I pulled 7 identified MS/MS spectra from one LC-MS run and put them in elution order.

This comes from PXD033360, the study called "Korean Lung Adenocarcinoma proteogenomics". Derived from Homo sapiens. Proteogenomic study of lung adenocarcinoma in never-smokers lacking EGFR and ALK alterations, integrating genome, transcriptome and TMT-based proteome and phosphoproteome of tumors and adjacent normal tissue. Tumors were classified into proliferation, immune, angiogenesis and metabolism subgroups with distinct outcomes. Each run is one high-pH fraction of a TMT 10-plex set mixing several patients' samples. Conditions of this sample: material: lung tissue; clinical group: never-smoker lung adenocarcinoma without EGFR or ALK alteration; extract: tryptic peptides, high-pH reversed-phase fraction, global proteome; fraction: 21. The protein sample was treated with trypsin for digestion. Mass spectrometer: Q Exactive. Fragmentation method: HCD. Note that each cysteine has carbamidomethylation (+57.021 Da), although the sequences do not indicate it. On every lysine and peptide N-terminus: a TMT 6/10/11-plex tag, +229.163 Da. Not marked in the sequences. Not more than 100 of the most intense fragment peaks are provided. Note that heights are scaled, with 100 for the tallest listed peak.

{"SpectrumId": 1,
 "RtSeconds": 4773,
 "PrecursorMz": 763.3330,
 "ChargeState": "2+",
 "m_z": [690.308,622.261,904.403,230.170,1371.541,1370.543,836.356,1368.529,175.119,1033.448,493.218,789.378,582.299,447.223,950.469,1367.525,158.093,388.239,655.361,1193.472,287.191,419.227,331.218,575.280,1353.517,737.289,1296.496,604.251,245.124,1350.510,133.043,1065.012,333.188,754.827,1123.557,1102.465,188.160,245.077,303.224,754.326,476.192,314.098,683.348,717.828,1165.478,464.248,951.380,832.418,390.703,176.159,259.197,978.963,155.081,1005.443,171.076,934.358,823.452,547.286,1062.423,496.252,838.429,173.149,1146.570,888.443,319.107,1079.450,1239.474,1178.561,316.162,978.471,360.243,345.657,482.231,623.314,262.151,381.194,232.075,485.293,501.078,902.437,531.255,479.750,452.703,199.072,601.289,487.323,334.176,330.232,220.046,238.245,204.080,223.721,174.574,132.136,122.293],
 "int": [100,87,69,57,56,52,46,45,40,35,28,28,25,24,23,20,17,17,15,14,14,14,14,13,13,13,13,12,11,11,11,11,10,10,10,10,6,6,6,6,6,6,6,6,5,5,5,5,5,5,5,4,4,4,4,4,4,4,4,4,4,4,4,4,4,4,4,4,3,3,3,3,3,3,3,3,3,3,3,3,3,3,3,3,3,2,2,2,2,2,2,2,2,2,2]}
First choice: GCQDVDECASR
ID confidence: 0.99
Other possibilities: none
Ion assignments: imm. C(cam) = 133.043, y1-17 = 158.093, y1 = 175.119, internal CA-28 = 204.080, whole tag = 230.170, internal CA = 232.075, internal DE = 245.077, y2-17 = 245.124, a1 = 259.197, y2 = 262.151, b1 = 287.191, y3-17 = 316.162, internal CAS = 319.107, y3 = 333.188, a2 = 419.227, b2 = 447.223, y8^2 = 476.192, y4 = 493.218, a3 = 547.286, b3 = 575.280, y5-18 = 604.251, y5 = 622.261, b4 = 690.308, y6 = 737.289, precursor-18^2 = 754.326, precursor-18^2+i = 754.827, b5 = 789.378, y7 = 836.356, b6 = 904.403, y8-17 = 934.358, y8 = 951.380, b7 = 1033.448, y9-17 = 1062.423, y9 = 1079.450, a8 = 1165.478, b8 = 1193.472, y10 = 1239.474

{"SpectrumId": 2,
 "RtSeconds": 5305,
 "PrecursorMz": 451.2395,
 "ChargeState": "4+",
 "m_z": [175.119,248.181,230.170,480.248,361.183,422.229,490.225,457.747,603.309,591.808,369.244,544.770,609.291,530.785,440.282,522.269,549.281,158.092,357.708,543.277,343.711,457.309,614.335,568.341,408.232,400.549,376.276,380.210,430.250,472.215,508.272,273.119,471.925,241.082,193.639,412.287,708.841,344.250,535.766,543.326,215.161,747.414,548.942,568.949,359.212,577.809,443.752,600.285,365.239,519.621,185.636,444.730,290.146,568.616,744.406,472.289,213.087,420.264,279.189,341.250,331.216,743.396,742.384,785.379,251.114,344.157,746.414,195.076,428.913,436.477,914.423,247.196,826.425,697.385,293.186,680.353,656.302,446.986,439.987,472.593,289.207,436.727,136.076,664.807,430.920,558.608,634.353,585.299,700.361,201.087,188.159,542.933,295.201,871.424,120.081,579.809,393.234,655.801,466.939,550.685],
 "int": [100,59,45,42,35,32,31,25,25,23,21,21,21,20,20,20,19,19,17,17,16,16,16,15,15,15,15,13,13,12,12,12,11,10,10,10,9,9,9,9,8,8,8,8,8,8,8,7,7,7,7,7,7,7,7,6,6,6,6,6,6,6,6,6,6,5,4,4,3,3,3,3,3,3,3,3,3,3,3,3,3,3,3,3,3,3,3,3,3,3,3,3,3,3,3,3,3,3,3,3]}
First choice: RAQEEAERLEADR
ID confidence: 0.99
Other possibilities: none
Ion assignments: y1-17 = 158.092, y1 = 175.119, b1^2 = 193.639, internal EA = 201.087, whole tag = 230.170, y2-17 = 273.119, y2 = 290.146, b3^2 = 293.186, y3-17 = 344.157, b4^2 = 357.708, y3 = 361.183, y6^2 = 380.210, b8^3 = 400.549, b5^2 = 422.229, b2-17 = 440.282, y7^2 = 444.730, precursor-17^4 = 446.986, b2 = 457.309, b6^2 = 457.747, y4-18 = 472.215, y8^2 = 480.248, y4 = 490.225, b7^2 = 522.269, y9-18^2 = 535.766, b12^3 = 543.277, y9^2 = 544.770, b3-17 = 568.341, y5-18 = 585.299, b8-17^2 = 591.808, y10-18^2 = 600.285, y5 = 603.309, y10^2 = 609.291, y11-17^2 = 664.807, b4-17 = 697.385, y12^2 = 708.841, y6-17 = 742.384, b5-17 = 826.425, y7-17 = 871.424

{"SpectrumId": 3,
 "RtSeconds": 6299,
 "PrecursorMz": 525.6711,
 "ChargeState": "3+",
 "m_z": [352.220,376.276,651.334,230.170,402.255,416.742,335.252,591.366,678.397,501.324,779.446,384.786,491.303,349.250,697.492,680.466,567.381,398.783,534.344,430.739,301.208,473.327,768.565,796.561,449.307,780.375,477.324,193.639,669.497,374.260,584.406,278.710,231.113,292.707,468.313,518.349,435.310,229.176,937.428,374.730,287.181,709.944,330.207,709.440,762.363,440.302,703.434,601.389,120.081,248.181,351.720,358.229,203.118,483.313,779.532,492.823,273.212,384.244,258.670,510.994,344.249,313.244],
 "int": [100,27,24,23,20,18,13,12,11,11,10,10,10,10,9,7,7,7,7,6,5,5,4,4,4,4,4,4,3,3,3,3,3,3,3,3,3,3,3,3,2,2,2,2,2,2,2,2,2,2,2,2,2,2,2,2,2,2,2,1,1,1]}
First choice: RVVLVTSGGTK
ID confidence: 0.99
Other possibilities: none
Ion assignments: b1^2 = 193.639, whole tag = 230.170, y3-18^2 = 258.670, y4-18^2 = 287.181, b3^2 = 292.707, b4^2 = 349.250, y1 = 376.276, b5^2 = 398.783, b6-18^2 = 440.302, b6^2 = 449.307, b2-17 = 468.313, y2 = 477.324, b7^2 = 492.823, y3 = 534.344, b3-17 = 567.381, b3 = 584.406, y4 = 591.366, a4 = 669.497, y5 = 678.397, b4-17 = 680.466, b4 = 697.492, a5 = 768.565, y6 = 779.446, b5-17 = 779.532, b5 = 796.561

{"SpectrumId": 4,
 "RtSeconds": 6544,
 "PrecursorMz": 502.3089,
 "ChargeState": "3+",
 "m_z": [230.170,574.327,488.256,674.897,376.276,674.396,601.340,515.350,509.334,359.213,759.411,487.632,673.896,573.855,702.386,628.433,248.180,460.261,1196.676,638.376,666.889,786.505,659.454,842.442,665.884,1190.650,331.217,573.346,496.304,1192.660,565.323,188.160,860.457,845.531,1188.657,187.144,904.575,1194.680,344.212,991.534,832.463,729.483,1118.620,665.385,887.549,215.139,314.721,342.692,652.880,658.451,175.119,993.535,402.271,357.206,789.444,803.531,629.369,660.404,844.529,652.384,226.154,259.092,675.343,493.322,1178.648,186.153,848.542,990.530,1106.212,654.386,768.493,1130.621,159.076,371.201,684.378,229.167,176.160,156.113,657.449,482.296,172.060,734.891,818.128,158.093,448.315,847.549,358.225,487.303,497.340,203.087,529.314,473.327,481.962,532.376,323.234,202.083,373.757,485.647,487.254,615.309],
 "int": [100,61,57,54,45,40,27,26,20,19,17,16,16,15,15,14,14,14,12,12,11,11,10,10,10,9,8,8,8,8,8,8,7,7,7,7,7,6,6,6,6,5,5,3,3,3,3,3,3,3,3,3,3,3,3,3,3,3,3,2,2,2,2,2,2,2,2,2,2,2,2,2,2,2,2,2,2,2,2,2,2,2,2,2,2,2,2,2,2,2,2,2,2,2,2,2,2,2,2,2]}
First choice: EEITGTLRK
ID confidence: 0.99
Other possibilities: none
Ion assignments: whole tag = 230.170, y3-17^2 = 314.721, y3^2 = 323.234, a1 = 331.217, b1 = 359.213, y4^2 = 373.757, y1 = 376.276, y5^2 = 402.271, a2 = 460.261, b2 = 488.256, precursor-18^3 = 496.304, y7^2 = 509.334, y2-17 = 515.350, y2 = 532.376, b8^2 = 565.323, a3 = 573.346, y8^2 = 573.855, b3 = 601.340, y3-17 = 628.433, a4 = 674.396, b4-18 = 684.378, b4 = 702.386, y4-17 = 729.483, b5 = 759.411, y5-17 = 786.505, y5 = 803.531, a6 = 832.463, b6-18 = 842.442, b6 = 860.457, y6-17 = 887.549, y6 = 904.575

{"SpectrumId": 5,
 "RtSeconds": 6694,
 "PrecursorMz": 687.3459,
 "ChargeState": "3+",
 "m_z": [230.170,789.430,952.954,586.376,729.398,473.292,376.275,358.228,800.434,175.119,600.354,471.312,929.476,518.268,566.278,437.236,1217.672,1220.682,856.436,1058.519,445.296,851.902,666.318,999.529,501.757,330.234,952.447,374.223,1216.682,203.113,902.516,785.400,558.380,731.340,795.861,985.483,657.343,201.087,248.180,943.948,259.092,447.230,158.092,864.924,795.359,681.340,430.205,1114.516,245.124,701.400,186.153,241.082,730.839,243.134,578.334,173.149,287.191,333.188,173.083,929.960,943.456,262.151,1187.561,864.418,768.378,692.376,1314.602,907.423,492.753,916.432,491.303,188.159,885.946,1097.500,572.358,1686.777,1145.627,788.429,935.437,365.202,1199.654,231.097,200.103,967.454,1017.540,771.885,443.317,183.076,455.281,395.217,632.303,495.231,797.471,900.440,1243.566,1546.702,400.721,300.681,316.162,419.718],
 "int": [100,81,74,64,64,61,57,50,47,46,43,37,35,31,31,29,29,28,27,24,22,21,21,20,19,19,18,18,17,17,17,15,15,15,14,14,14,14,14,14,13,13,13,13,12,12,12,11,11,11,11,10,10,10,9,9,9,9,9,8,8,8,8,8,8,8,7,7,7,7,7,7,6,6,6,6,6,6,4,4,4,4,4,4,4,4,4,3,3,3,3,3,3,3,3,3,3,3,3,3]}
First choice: QLEEAEEEAQRANASR
ID confidence: 0.99
Other possibilities: none
Ion assignments: y1-17 = 158.092, y1 = 175.119, internal EA-18 = 183.076, internal AQ = 200.103, internal EA = 201.087, whole tag = 230.170, internal EE-28 = 231.097, internal EE-18 = 241.082, internal LE = 243.134, y2-17 = 245.124, internal EE = 259.092, y2 = 262.151, y3-17 = 316.162, a1 = 330.234, y3 = 333.188, b1 = 358.228, y4-17 = 430.205, y8^2 = 437.236, a2 = 443.317, y4 = 447.230, b2 = 471.312, y9-18^2 = 492.753, y9^2 = 501.757, y5 = 518.268, y10^2 = 566.278, a3 = 572.358, b3 = 600.354, y6-17 = 657.343, y12^2 = 666.318, precursor-18^3 = 681.340, a4 = 701.400, b4 = 729.398, y13^2 = 730.839, y13^2+i = 731.340, b11^2 = 771.885, y7-17 = 785.400, y14^2 = 795.359, y14^2+i = 795.861, b5 = 800.434, y15^2 = 851.902, y8-17 = 856.436, b13^2 = 864.418, b13^2+i = 864.924, b6 = 929.476, b15^2 = 943.456, y9-17 = 985.483, b7 = 1058.519, y10-17 = 1114.516, b8 = 1187.561, y11-17 = 1243.566, y12-17 = 1314.602

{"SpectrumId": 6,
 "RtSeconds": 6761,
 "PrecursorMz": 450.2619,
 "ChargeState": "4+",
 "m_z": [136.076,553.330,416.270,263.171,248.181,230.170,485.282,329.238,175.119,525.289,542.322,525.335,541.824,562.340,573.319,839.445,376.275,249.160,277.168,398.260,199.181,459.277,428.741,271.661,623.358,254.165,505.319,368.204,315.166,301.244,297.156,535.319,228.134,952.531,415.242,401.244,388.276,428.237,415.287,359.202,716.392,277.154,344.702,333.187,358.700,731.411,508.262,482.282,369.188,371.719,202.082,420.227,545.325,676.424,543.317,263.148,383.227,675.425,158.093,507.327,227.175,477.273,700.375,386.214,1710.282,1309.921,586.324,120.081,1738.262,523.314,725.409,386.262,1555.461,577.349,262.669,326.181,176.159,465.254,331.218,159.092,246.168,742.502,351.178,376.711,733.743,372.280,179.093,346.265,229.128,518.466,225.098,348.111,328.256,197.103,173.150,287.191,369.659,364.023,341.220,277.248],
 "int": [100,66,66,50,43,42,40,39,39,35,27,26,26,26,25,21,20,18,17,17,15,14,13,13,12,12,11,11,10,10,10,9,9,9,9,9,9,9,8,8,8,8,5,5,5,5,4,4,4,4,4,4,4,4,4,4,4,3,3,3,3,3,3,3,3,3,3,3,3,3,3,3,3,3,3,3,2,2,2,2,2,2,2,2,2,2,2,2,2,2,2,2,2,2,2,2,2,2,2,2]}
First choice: VSHYIINSLPNRR
ID confidence: 0.99
Other possibilities: none
Ion assignments: imm. Y = 136.076, y1-17 = 158.093, y1 = 175.119, internal SH-28 = 197.103, internal II-28 = 199.181, internal NS = 202.082, internal SH = 225.098, internal II = 227.175, internal IN = 228.134, whole tag = 230.170, internal YI-28 = 249.160, y4-17^2 = 263.148, y4^2 = 271.661, internal YI = 277.154, b3^2 = 277.168, internal INS-18 = 297.156, a1 = 301.244, internal INS = 315.166, b1 = 329.238, y2 = 331.218, internal IIN = 341.220, b4^2 = 358.700, y12^4 = 368.204, y6^2 = 371.719, a2 = 388.276, b2-18 = 398.260, b5^2 = 415.242, b2 = 416.270, y7-17^2 = 420.227, y3-17 = 428.237, y7^2 = 428.741, y8^2 = 485.282, y4-17 = 525.289, a3 = 525.335, b3-18 = 535.319, y9^2 = 541.824, y9^2+i = 542.322, b3 = 553.330, y10^2 = 623.358, b4 = 716.392, y6-17 = 725.409, y7-17 = 839.445, y8-17 = 952.531

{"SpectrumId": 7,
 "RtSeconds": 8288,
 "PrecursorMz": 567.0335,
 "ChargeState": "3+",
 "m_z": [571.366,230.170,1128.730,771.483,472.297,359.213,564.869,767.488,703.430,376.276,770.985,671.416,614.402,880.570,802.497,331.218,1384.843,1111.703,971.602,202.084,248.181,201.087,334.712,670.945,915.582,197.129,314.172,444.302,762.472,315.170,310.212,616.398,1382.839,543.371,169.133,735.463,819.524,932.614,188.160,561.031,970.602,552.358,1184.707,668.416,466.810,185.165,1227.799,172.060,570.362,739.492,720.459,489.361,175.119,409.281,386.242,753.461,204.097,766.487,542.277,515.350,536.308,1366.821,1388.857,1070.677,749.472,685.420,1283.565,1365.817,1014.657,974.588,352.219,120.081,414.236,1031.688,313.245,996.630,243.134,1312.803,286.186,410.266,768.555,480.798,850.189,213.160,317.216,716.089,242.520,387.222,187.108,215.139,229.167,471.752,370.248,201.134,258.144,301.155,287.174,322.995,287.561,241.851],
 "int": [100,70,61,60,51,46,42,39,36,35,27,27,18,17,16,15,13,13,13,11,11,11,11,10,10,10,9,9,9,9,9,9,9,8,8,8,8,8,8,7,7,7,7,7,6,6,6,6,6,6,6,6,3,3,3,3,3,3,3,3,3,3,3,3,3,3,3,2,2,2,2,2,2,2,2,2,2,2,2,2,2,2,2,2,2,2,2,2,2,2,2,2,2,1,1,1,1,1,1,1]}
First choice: EIVPVLVSTRK
ID confidence: 0.99
Other possibilities: none
Ion assignments: internal VP-28 = 169.133, internal IV-28 = 185.165, internal VS = 187.108, internal VP = 197.129, internal IV = 213.160, whole tag = 230.170, internal IVP = 310.212, y3^2 = 317.216, a1 = 331.218, y4-17^2 = 352.219, b1 = 359.213, y1 = 376.276, internal IVPV = 409.281, y5^2 = 410.266, a2 = 444.302, y6^2 = 466.810, b2 = 472.297, y2-17 = 515.350, a3 = 543.371, precursor-18^3 = 561.031, y8^2 = 564.869, b3 = 571.366, y9^2 = 614.402, y3-17 = 616.398, b4 = 668.416, y10^2 = 670.945, y4-17 = 703.430, y4 = 720.459, a5 = 739.492, b5-18 = 749.472, b5 = 767.488, y5-17 = 802.497, y5 = 819.524, b6 = 880.570, y6-17 = 915.582, y6 = 932.614, y7-17 = 1014.657, y8-17 = 1111.703, y8 = 1128.730, y9 = 1227.799